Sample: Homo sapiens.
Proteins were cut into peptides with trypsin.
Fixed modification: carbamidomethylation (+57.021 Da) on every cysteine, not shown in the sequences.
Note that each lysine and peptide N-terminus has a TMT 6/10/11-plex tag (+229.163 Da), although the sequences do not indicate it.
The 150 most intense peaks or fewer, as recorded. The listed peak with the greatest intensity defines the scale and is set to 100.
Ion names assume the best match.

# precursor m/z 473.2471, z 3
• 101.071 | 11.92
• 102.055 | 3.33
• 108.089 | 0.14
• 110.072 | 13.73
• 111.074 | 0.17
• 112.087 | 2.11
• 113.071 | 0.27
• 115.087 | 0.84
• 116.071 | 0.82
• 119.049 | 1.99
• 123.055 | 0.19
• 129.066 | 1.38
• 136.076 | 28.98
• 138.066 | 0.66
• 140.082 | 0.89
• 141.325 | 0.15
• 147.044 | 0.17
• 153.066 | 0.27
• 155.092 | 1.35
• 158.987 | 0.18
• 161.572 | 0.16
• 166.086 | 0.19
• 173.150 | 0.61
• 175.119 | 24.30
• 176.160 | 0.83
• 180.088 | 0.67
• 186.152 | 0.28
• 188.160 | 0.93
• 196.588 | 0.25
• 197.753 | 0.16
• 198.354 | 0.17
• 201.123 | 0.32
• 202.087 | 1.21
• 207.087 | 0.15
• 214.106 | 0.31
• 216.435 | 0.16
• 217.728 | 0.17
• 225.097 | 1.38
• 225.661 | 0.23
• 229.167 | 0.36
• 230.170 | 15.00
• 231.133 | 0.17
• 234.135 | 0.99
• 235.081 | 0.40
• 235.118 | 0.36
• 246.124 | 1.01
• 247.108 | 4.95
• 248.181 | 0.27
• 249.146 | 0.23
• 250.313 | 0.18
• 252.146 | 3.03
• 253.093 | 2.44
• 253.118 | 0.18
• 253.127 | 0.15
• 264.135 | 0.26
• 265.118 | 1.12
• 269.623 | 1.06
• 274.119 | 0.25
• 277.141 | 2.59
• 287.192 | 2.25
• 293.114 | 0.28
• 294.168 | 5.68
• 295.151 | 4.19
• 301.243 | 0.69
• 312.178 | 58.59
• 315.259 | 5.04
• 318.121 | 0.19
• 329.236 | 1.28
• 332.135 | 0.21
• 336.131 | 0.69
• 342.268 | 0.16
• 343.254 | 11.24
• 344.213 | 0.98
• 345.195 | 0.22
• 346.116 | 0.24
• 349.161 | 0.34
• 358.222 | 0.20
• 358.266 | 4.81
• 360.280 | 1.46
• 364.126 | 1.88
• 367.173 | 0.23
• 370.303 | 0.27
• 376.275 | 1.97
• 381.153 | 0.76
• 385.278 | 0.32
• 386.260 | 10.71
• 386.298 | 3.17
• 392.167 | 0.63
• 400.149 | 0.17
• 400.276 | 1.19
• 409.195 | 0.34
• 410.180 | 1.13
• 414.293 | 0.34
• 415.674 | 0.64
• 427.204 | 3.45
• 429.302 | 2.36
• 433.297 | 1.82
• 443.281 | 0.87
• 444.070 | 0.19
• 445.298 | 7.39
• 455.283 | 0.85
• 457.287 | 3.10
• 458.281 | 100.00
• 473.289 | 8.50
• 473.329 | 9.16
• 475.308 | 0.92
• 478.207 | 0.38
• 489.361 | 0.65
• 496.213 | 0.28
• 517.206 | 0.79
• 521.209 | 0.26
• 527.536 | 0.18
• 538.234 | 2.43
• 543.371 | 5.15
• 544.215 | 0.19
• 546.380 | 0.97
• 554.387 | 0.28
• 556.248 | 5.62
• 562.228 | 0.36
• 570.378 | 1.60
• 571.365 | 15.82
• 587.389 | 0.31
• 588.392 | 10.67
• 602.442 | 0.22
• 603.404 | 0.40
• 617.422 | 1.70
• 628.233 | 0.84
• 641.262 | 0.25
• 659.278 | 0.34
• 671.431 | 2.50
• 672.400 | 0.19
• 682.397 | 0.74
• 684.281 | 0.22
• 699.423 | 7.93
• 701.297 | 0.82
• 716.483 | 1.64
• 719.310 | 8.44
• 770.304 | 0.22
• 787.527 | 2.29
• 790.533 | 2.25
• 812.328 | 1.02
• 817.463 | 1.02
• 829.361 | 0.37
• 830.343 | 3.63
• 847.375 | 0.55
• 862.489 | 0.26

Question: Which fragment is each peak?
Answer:
- y(1) +R, 175.12
- y(2) +H, 312.18
- y(3) +D, 427.20
- y(3)++, 214.11
- y(4) +E, 556.25
- y(5) +Y, 719.31
- y(6) +Q, 847.38
- b(1) +L, 343.25
- b(2) +D, 458.28
- b(3) +I, 571.37
- b(4) +Q, 699.42
- b(5) +Y, 862.49
- y(2)-H2O, 294.17
- y(2)-NH3, 295.15
- y(3)-H2O, 409.20
- y(3)-NH3, 410.18
- y(4)-H2O, 538.23
- y(4)-H2O++, 269.62
- y(5)-H2O, 701.30
- y(6)-H2O, 829.36
- y(6)-NH3, 830.34
- y(6)-NH3++, 415.67
- b(4)-NH3, 682.40
- a(1), 315.26
- a(3), 543.37
- a(4), 671.43
- internal DH-CO, 225.10
- internal DH, 253.09
- internal YE-CO, 265.12
- internal YE, 293.11
- immonium Q, 101.07
- immonium E, 102.06
- immonium H, 110.07
- immonium R-NH3, 112.09
- immonium Y, 136.08
- whole tag, 230.17
- immonium H isotope, 111.07

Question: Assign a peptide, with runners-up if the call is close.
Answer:
#1 LDIQYEDHR	99%

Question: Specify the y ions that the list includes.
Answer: y1, y2, y3, y4, y5 and y6.